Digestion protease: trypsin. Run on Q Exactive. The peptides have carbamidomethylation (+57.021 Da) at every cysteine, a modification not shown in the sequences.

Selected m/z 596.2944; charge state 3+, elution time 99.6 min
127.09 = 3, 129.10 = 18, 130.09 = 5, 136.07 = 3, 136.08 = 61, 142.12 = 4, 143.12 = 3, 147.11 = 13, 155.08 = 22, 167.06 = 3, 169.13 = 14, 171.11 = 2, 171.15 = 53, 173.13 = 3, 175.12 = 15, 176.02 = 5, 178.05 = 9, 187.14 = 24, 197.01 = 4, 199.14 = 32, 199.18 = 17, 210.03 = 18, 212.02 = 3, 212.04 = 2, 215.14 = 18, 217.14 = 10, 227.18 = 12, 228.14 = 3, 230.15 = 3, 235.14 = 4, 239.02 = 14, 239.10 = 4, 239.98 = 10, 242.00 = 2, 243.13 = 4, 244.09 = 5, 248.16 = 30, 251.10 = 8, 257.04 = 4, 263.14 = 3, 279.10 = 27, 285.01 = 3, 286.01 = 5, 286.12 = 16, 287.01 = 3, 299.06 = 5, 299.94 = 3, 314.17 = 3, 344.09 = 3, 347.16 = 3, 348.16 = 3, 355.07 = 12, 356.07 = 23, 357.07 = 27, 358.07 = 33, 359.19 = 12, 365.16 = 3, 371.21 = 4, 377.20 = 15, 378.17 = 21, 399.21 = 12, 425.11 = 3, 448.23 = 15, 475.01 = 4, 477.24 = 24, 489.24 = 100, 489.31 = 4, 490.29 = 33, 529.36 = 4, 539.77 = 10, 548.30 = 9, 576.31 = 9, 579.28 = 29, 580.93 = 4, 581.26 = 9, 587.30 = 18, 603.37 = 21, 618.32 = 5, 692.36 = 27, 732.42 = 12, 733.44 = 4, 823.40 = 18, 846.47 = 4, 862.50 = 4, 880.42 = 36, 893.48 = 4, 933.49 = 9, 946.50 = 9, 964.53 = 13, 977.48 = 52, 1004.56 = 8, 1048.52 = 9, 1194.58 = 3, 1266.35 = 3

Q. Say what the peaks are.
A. 147.11 y1, 248.16 y2, 377.20 y3, 490.29 y4, 603.37 y5, 732.42 y6, 846.47 y7, 933.49 y8, 1048.52 y9, 199.14 b2, 477.24 b4, 576.31 b5, 129.10 y1-H2O, 130.09 y1-NH3, 230.15 y2-H2O, 359.19 y3-H2O, 171.15 a2, 378.17 VYD internal, 136.08 imm. Y

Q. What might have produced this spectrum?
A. VVYDVYDSNEILETK
Match probability: 0.99

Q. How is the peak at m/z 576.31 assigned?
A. You are looking at b5 at m/z 576.31, which corresponds to the first 5 residues (VVYDV), charge 1+.

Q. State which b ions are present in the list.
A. b2, b4 and b5.

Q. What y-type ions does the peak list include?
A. y1, y2, y3, y4, y5, y6, y7, y8 and y9.